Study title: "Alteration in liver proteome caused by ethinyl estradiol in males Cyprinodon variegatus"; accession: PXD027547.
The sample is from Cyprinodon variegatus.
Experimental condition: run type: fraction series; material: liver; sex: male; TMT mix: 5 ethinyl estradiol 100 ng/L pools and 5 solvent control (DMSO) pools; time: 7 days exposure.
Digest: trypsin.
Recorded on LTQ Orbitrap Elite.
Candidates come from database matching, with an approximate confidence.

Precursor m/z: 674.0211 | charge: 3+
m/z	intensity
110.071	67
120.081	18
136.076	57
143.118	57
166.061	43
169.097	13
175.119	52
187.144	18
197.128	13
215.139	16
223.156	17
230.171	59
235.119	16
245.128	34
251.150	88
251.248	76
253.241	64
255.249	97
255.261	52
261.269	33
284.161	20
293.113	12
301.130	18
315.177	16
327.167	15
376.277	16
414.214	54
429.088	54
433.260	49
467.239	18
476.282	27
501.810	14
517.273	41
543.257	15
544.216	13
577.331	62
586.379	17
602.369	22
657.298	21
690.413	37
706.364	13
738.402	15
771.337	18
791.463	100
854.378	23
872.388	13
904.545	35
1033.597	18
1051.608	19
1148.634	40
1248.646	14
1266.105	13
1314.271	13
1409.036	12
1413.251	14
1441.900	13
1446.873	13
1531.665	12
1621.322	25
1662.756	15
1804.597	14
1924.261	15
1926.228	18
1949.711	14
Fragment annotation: y7 = 791.463; b2 = 251.150; imm. H = 110.071; y5 = 577.331; imm. Y = 136.076; b3 = 414.214; y1 = 175.119; y6 = 690.413; y8 = 904.545; y4 = 476.282; b7-H2O = 854.378; b5 = 657.298; y9 = 1051.608; imm. F = 120.081; y9-H2O = 1033.597; b6 = 771.337; a2 = 223.156; b4 = 543.257; internal-HYEN = 544.216; b7 = 872.388
Top hit: IHYENNTPFLTITSITR [almost certain]
PTMs: none; Chemical formula: C91H142N24O28; Intensity explained: 39%; Backbone bonds with an ion: 13 of 16; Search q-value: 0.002; Stretches of unproven order: I1-H2, S14-T16